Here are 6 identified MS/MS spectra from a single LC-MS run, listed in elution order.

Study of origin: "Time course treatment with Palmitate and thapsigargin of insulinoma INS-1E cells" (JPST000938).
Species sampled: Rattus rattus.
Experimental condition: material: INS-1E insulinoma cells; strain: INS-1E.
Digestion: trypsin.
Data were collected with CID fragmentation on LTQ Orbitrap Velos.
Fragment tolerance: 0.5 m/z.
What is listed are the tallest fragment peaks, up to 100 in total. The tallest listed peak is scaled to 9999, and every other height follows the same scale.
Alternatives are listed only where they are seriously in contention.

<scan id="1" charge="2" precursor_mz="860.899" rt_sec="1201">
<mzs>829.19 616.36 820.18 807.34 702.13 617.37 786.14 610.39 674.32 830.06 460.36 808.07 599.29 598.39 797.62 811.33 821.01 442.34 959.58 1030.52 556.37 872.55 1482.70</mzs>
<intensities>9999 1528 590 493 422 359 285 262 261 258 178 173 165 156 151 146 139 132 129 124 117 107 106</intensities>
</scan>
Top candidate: [+42.0106]-M[+15.9949]EVGQAASGTDGVRER
ID confidence: 0.90
Other possibilities: none in contention
Formula: C67H113N23O28S; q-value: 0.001; Residues whose order the peaks leave open: M1-E2, V3-A6, A7-D11, G12-V13, R14-R16
Assigned peaks: 460.36: y3, 616.36: y5, 702.13: y14++, 674.32: b6, 617.37: y5 iso1

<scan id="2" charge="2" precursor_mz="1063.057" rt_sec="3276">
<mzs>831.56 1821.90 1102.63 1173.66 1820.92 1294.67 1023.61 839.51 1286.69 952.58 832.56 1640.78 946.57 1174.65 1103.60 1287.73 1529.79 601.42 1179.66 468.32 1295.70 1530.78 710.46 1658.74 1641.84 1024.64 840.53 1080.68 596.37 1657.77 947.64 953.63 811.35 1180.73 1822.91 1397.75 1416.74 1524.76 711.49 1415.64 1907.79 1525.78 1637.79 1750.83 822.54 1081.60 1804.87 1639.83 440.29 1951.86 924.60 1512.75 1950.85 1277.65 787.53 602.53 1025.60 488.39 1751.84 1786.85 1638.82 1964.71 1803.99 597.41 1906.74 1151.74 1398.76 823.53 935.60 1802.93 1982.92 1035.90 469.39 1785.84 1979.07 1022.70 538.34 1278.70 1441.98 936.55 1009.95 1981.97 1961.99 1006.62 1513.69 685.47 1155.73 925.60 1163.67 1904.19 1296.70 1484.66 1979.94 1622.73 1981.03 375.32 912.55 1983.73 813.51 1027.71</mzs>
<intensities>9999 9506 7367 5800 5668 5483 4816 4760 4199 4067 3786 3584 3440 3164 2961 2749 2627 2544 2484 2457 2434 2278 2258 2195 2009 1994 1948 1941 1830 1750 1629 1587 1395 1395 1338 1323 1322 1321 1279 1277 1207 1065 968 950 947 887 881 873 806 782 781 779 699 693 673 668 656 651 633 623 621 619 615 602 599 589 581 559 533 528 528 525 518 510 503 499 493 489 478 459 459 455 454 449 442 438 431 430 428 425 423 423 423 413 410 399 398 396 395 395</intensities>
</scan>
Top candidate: [+304.2054]-YQNELAGVDTELLAER
ID confidence: 0.99
Other possibilities: none in contention
Formula: C85[13C]7H149N24[15N]O32; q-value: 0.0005; Residues whose order the peaks leave open: T10-E11, E15-R16
Assigned peaks: 375.32: y3, 488.39: y4, 601.42: y5, 831.56: y7, 946.57: y8, 1102.63: y10, 1173.66: y11, 1286.69: y12, 1415.64: y13, 1529.79: y14, 1657.77: y15, 468.32: b1, 596.37: b2, 710.46: b3, 839.51: b4, 952.58: b5, 1023.61: b6, 1080.68: b7, 1179.66: b8, 1294.67: b9, 1524.76: b11, 1637.79: b12, 1750.83: b13, 1821.90: b14, 813.51: y7-H2O, 1027.71: y9-H2O, 1155.73: y11-H2O, 1397.75: y13-H2O, 1512.75: y14-NH3, 1639.83: y15-H2O, 822.54: b4-NH3, 935.60: b5-NH3, 1006.62: b6-NH3, 1277.65: b9-NH3, 440.29: a1, 924.60: a5, 1151.74: a8, 469.39: b1 iso1, 597.41: b2 iso1, 602.53: y5 iso1, 711.49: b3 iso1, 823.53: b4-NH3 iso1, 832.56: y7 iso1, 840.53: b4 iso1, 947.64: y8 iso1, 953.63: b5 iso1, 1024.64: b6 iso1, 1081.60: b7 iso1, 1103.60: y10 iso1, 1174.65: y11 iso1, 1180.73: b8 iso1, 1278.70: b9-NH3 iso1, 1287.73: y12 iso1, 1295.70: b9 iso1, 1416.74: y13 iso1, 1513.69: y14-NH3 iso1, 1525.78: b11 iso1, 1530.78: y14 iso1, 1638.82: b12 iso1, 1658.74: y15 iso1, 1751.84: b13 iso1, 1822.91: b14 iso1

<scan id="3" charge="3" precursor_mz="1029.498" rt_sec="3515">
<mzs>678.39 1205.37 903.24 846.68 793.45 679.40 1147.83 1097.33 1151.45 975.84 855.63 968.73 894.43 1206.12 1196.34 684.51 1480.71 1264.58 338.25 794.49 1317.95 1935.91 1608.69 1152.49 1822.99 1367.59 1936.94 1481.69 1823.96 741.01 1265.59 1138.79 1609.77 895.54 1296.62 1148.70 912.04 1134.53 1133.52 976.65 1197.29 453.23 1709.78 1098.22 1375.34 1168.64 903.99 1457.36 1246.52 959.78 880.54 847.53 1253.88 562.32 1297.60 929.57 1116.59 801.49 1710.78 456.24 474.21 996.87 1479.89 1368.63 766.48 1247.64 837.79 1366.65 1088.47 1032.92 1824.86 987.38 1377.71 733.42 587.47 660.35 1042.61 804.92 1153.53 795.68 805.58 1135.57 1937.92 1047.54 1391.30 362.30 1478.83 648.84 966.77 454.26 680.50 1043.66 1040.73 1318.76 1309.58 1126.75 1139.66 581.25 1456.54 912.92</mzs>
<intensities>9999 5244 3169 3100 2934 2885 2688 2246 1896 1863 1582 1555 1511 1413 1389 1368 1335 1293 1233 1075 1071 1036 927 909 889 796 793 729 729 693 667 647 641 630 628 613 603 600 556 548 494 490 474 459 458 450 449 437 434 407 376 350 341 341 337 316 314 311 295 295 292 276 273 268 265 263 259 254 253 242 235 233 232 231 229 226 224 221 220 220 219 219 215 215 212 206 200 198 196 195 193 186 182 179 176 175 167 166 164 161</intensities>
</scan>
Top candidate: [+304.2054]-GSLGM[+15.9949]NC[+57.0215]QQALQTLIQETDPGADYR
ID confidence: 0.99
Other possibilities: none in contention
Formula: C121[13C]7H208N37[15N]O46S2; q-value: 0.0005; Residues whose order the peaks leave open: S2-L3, G4-M5, C7-Q8, Q16-E17, G21-A22, Y24-R25
Assigned peaks: 338.25: y2, 453.23: y3, 581.25: y5, 678.39: y6, 793.45: y7, 894.43: y8, 1151.45: y10, 1264.58: y11, 1377.71: y12, 1478.83: y13, 362.30: b1, 562.32: b3, 766.48: b5, 880.54: b6, 1168.64: b8, 1296.62: b9, 1367.59: b10, 684.51: b10++, 1480.71: b11, 1608.69: b12, 804.92: b12++, 1709.78: b13, 855.63: b13++, 1822.99: b14, 912.04: b14++, 1935.91: b15, 968.73: b15++, 1097.33: b17++, 1147.83: b18++, 1205.37: b19++, 1317.95: b22++, 1375.34: b23++, 660.35: y6-H2O, 1133.52: y10-H2O, 1134.53: y10-NH3, 1246.52: y11-H2O, 846.68: b13-H2O++, 903.24: b14-H2O++, 1196.34: b19-H2O++, 454.26: y3 iso1, 679.40: y6 iso1, 794.49: y7 iso1, 895.54: y8 iso1, 1135.57: y10-NH3 iso1, 1152.49: y10 iso1, 1265.59: y11 iso1, 1297.60: b9 iso1, 1368.63: b10 iso1, 1481.69: b11 iso1, 1609.77: b12 iso1, 1710.78: b13 iso1, 1823.96: b14 iso1, 1936.94: b15 iso1

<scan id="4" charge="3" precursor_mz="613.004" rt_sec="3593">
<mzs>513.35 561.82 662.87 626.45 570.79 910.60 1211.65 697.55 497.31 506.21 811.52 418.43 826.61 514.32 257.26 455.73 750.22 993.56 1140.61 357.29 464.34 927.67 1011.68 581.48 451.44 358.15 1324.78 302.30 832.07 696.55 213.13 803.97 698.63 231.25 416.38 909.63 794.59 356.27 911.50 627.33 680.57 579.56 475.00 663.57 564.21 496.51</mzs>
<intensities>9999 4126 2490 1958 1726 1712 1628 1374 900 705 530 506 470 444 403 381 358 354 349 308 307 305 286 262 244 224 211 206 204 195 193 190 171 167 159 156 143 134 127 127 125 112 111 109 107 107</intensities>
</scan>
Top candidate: [+304.2054]-LYDDVTEALPQLR
ID confidence: 0.99
Other possibilities: none in contention
Formula: C75[13C]7H133N20[15N]O26; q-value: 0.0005; Residues whose order the peaks leave open: Q11-L12
Assigned peaks: 416.38: y3, 513.35: y4, 257.26: y4++, 626.45: y5, 697.55: y6, 826.61: y7, 927.67: y8, 464.34: y8++, 418.43: b1, 581.48: b2, 811.52: b4, 910.60: b5, 1011.68: b6, 1140.61: b7, 570.79: b7++, 1211.65: b8, 1324.78: b9, 662.87: b9++, 832.07: b12++, 993.56: b6-H2O, 497.31: b6-H2O++, 561.82: b7-H2O++, 514.32: y4 iso1, 627.33: y5 iso1, 698.63: y6 iso1, 911.50: b5 iso1

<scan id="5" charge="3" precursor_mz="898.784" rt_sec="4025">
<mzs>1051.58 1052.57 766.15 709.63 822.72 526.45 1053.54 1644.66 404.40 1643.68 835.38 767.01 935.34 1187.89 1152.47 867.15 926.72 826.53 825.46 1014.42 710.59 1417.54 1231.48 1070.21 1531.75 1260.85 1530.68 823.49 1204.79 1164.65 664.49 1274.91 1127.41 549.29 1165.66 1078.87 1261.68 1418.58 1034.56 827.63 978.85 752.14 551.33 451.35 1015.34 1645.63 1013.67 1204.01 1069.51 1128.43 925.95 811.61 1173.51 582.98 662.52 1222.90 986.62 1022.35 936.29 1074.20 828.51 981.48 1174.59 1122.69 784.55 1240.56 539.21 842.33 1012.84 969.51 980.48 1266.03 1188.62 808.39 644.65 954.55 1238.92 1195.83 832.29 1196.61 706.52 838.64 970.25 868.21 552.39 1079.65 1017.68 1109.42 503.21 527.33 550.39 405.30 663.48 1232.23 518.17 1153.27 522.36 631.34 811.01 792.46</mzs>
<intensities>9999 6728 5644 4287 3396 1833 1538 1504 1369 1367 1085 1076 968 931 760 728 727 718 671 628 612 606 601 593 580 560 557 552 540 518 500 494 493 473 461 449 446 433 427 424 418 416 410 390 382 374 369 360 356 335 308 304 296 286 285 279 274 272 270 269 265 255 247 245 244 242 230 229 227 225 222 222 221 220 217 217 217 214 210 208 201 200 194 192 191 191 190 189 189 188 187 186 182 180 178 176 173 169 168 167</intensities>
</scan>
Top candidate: [+304.2054]-VFIM[+15.9949]DSC[+57.0215]DELIPEYLNFIR
ID confidence: 0.99
Other possibilities: none in contention
Formula: C115[13C]7H188N27[15N]O36S2; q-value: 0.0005; Residues whose order the peaks leave open: D5-S6, D8-E9, N16-R19
Assigned peaks: 549.29: y4, 662.52: y5, 825.46: y6, 954.55: y7, 1051.58: y8, 526.45: y8++, 1164.65: y9, 582.98: y9++, 404.40: b1, 551.33: b2, 664.49: b3, 811.61: b4, 1013.67: b6, 1173.51: b7, 1417.54: b9, 709.63: b9++, 1530.68: b10, 766.15: b10++, 1643.68: b11, 822.72: b11++, 935.34: b13++, 1034.56: y8-NH3, 405.30: b1 iso1, 550.39: y4 iso1, 552.39: b2 iso1, 1052.57: y8 iso1, 1165.66: y9 iso1, 1174.59: b7 iso1, 1418.58: b9 iso1, 1531.75: b10 iso1, 1644.66: b11 iso1

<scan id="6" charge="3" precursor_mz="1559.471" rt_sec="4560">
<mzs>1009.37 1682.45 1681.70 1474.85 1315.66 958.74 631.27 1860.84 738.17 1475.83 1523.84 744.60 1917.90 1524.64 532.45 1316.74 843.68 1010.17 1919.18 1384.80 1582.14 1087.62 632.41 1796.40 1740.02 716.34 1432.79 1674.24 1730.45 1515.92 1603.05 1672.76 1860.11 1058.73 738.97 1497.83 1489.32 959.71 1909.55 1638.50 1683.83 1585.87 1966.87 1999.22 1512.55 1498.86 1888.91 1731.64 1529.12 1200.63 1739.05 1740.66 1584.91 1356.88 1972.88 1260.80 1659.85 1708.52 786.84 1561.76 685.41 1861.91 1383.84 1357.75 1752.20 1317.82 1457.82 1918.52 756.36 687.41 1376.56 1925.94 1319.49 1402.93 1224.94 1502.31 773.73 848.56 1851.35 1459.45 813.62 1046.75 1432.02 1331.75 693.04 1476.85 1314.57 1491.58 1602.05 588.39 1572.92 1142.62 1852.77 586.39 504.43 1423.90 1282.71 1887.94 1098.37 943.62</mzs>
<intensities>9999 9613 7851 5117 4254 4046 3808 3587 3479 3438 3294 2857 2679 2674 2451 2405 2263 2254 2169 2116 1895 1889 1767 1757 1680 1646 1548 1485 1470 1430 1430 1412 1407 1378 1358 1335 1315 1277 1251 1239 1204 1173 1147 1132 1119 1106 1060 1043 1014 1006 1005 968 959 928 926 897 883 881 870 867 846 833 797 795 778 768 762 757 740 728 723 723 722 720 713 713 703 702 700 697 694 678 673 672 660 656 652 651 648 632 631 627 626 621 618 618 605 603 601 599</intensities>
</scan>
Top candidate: [+304.2054]-NLVLVDELDSLSPILFC[+57.0215]QIADLANEDTPQLYVAC[+57.0215]GRGPR
ID confidence: 0.90
Other possibilities: none in contention
Formula: C198[13C]7H331N54[15N]O65S2; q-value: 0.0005; Residues whose order the peaks leave open: N1-L2, V3-L4, L15-D21, L22-D26, P28-R39
Assigned peaks: 687.41: y12++, 1474.85: y13, 738.17: y13++, 1009.37: y18++, 1432.79: y25++, 1489.32: y26++, 1681.70: y30++, 1739.05: y31++, 1860.11: y33++, 1917.90: y34++, 1966.87: y35++, 532.45: b2, 744.60: b4, 843.68: b5, 958.74: b6, 1087.62: b7, 1315.66: b9, 1402.93: b10, 1515.92: b11, 1603.05: b12, 1602.05: b26++, 685.41: y6-NH3, 756.36: y7-NH3, 1457.82: y13-NH3, 1423.90: y25-H2O++, 1384.80: b10-H2O, 1584.91: b12-H2O, 1585.87: b12-NH3, 504.43: a2, 959.71: b6 iso1, 1316.74: b9 iso1, 1475.83: y13 iso1